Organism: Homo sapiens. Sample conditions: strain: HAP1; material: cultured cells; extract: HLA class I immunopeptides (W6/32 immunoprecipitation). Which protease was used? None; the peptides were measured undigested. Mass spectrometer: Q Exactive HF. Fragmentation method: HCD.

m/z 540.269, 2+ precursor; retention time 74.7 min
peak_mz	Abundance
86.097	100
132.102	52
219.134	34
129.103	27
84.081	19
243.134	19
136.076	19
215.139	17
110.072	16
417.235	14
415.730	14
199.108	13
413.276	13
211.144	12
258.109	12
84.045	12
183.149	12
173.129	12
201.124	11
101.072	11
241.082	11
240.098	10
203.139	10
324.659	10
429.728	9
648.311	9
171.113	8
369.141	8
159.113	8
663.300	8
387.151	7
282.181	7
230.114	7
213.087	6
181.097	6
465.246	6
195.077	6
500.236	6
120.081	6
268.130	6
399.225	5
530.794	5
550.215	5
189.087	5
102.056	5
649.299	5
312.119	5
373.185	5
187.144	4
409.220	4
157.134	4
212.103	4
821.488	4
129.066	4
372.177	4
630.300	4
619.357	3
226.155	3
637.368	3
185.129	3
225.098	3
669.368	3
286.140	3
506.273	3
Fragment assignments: 86.097 = immonium L/I, 132.102 = y1, 219.134 = y2, 243.134 = b2, 136.076 = immonium Y, 215.139 = a2, 417.235 = y4, 199.108 = PT internal, 258.109 = EQ internal, 84.045 = immonium E-H2O, 201.124 = y2-H2O, 101.072 = immonium Q, 240.098 = EQ-H2O internal, 171.113 = PT-CO internal, 369.141 = EEQ-H2O internal, 663.300 = b5, 387.151 = EEQ internal, 230.114 = EQ-CO internal, 181.097 = PT-H2O internal, 500.236 = b4, 268.130 = PTS-H2O internal, 399.225 = y4-H2O, 550.215 = EEQY internal, 189.087 = TS internal, 102.056 = immonium E, 372.177 = b3, 286.140 = PTS internal
Possible peptides: {"IEEQYPTSL": "high, 99%"}
Modified residues: none
Molecular formula: C48H74N10O18
Calculated mass: 1078.5183 Da
Cleavages seen: 6 of 8
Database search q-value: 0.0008
Source protein: Breast cancer type 2 susceptibility protein (BRCA2, P51587)
Residues: 1034-1042
Measured neutral mass: 1078.523 Da
Residues the ladder does not order: I1-E2, P6-T7